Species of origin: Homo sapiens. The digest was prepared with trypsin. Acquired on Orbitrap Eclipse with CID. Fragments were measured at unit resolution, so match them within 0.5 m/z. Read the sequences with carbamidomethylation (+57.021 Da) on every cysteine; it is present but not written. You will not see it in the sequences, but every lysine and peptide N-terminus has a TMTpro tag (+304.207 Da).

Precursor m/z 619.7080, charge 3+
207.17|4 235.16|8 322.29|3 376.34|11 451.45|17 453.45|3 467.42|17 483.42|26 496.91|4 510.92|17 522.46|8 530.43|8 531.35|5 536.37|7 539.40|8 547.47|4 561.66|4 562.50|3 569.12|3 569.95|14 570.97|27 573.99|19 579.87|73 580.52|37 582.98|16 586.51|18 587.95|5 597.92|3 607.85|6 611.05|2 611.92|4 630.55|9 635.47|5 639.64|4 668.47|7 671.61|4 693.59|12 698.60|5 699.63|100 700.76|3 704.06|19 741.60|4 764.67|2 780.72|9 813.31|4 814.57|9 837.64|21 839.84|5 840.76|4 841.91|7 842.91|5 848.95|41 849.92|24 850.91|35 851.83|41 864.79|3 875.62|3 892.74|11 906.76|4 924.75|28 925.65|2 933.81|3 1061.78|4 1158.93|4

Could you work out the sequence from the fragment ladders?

The precursor ion (m/z 619.7080, charge 3+) has a neutral mass of 1856.102 Da.

y ions: C-terminus first, starting mass water plus a proton (19.018):
y1 451.45: +432.43 = K(+304.21)
y2 580.52: +129.07 = E
y3 693.59: +113.07 = L/I
y4 780.72: +87.13 = S
y5 837.64: +56.92 = G
y6 924.75: +87.11 = S
y7 1061.78: +137.03 = H
The last y ion falls 795.33 short of MH+, which corresponds to an open gap

Reading the b ions from the N-terminus, with a proton (1.007) as the start:
b1 376.34: +375.33 = A with the terminal +304.21
b3 586.51: +210.17 = a gap consistent with L/I + P
b4 699.63: +113.12 = L/I
b6 933.81: +234.18 = a gap consistent with A + Y, or F + S, or H + P, or M(+15.99) + S

Joining the ladders at b 699.63 and y 1061.78: 96.71 = P

Together the steps give A[210.17 Da]LPHSGSLEK, with each open stretch written as its mass. Each L may be isoleucine.

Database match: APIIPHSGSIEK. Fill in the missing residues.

210.17 Da is PI, whose residues add up to 210.137.
Calculated mass 1856.102 Da; observed 1856.102 Da.

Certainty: 99%
Peak labels: {"376.34": "b1", "451.45": "y1", "467.42": "b6(2+)", "510.92": "b7(2+)", "522.46": "y7-18(2+)", "530.43": "b8-18(2+)", "539.40": "b8(2+)", "570.97": "y8-18(2+)", "573.99": "b9-18(2+)", "579.87": "y8(2+)", "580.52": "y2", "582.98": "b9(2+)", "586.51": "b3", "630.55": "b10-18(2+)", "639.64": "b10(2+)", "671.61": "a4", "693.59": "y3", "699.63": "b4", "700.76": "b4 M+1", "704.06": "b11(2+)", "741.60": "y11(2+)", "780.72": "y4", "837.64": "y5", "924.75": "y6", "925.65": "y6 M+1", "933.81": "b6", "1061.78": "y7"}